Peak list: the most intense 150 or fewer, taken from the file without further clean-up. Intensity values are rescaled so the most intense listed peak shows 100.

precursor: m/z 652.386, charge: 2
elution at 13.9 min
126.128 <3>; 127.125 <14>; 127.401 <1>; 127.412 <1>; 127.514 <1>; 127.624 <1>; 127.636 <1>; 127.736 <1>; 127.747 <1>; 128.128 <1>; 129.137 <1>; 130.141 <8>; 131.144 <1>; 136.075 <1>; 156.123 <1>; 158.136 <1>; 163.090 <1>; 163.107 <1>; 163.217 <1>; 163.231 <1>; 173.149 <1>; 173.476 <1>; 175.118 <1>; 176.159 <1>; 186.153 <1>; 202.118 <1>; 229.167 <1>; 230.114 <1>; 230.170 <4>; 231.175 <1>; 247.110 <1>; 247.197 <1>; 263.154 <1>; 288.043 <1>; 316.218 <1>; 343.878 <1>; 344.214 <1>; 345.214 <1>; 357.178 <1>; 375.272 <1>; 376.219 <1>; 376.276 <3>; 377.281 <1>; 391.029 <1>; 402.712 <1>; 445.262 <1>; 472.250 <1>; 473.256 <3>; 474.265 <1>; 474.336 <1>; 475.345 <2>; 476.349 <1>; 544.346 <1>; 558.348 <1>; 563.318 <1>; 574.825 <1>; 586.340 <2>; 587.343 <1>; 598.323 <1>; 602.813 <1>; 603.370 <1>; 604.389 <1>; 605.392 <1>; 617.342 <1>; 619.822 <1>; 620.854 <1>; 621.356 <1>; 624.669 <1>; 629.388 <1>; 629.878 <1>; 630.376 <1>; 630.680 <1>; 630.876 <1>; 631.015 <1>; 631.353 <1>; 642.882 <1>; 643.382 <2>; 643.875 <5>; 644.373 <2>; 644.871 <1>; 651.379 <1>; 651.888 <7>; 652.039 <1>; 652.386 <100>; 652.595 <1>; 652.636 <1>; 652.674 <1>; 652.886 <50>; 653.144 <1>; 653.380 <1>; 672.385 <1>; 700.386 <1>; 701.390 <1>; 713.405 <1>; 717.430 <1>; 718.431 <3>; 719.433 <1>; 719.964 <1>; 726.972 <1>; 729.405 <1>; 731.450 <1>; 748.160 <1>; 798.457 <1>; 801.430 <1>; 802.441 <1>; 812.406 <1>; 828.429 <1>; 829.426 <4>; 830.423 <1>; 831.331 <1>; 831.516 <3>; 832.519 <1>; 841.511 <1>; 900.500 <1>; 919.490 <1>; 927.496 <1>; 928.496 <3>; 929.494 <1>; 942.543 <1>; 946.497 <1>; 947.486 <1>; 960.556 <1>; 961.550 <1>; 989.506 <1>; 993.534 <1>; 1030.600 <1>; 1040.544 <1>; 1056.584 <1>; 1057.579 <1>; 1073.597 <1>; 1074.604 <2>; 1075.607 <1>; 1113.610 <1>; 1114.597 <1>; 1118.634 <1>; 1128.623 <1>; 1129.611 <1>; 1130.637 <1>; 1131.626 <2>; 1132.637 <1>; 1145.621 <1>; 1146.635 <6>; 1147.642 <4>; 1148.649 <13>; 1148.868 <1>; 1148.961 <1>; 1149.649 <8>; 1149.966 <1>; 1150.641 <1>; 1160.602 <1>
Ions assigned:
  126.128 tag reporter
  127.125 tag reporter
  128.128 tag reporter
  129.137 tag reporter
  130.141 tag reporter
  131.144 tag reporter
  230.170 whole tag
  231.175 whole tag isotope
  316.218 a1
  344.214 b1
  345.214 b1 isotope
  357.178 internal ELN
  376.276 y1
  377.281 y1 isotope
  445.262 a2
  473.256 b2
  475.345 y2
  476.349 y2 isotope
  558.348 a3
  586.340 b3
  587.343 b3 isotope
  604.389 y3
  605.392 y3 isotope
  643.382 precursor-H2O^2+
  643.875 precursor-NH3^2+
  644.373 precursor-NH3^2+ isotope
  644.871 precursor-NH3^2+ 2nd isotope
  652.386 precursor^2+
  672.385 a4
  700.386 b4
  701.390 b4 isotope
  718.431 y4
  719.433 y4 isotope
  801.430 a5
  802.441 a5 isotope
  812.406 b5-NH3
  829.426 b5
  830.423 b5 isotope
  831.516 y5
  832.519 y5 isotope
  900.500 a6
  928.496 b6
  929.494 b6 isotope
  942.543 y6-H2O
  960.556 y6
Plausible peptides:
1. [+229.1629]-NELNEVK[+229.1629]	0.99
PTMs: a TMT 6/10/11-plex tag on the N-terminus and a TMT 6/10/11-plex tag on K7 | Formula: C51[13C]8H100N12[15N]2O18 | Calculated mass: 1302.7549 Da | Matched intensity: 60% | Backbone bonds with an ion: 6 of 6 | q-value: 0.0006 | Protein match: EF-hand domain-containing protein (CHLRE_17g718900v5, A0A2K3CQ62) | Location: 723-729 | Precursor neutral mass: 1302.757 Da

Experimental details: Sample origin: Chlamydomonas reinhardtii. Experimental condition: material: extracellular vesicles from culture medium. Digested with trypsin. For these measurements the instrument was Orbitrap Fusion and fragmentation was done by HCD.